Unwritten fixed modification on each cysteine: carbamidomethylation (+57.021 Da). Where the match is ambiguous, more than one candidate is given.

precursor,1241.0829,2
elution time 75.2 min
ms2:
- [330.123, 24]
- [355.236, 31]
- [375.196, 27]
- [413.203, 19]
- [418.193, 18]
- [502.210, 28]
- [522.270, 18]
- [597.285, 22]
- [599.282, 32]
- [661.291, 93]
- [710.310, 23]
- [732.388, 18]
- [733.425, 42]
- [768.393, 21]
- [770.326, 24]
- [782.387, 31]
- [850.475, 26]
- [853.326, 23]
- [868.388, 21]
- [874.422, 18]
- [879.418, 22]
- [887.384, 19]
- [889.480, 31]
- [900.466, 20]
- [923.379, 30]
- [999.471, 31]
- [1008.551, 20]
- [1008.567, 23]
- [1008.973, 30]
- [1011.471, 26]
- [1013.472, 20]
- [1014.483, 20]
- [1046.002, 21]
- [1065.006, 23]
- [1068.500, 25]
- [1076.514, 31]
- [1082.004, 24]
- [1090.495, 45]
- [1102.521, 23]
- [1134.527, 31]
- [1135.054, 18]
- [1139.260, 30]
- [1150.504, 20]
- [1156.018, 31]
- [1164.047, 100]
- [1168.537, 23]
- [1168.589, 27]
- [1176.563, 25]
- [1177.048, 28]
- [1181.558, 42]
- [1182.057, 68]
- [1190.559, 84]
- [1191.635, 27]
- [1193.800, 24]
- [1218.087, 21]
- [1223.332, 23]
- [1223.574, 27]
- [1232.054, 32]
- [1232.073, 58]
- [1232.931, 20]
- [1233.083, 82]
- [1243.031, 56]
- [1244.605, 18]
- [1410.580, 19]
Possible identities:
1. ENLNQGFTHGFLLSFDNEQDR - uncertain
Precursor neutral mass: 2480.151 Da
Identified fragments:
599.282: b5
661.291: y5
887.384: b8-NH3
923.379: y7
1176.563: y20²⁺
1232.073: parent-H2O²⁺

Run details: organism=Adineta vaga. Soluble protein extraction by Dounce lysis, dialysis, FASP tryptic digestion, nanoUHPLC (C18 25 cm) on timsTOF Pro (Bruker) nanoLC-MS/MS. Sample details: material: whole animal soluble protein extract. The peptides result from digestion with trypsin. Mass spectrometer: timsTOF Pro.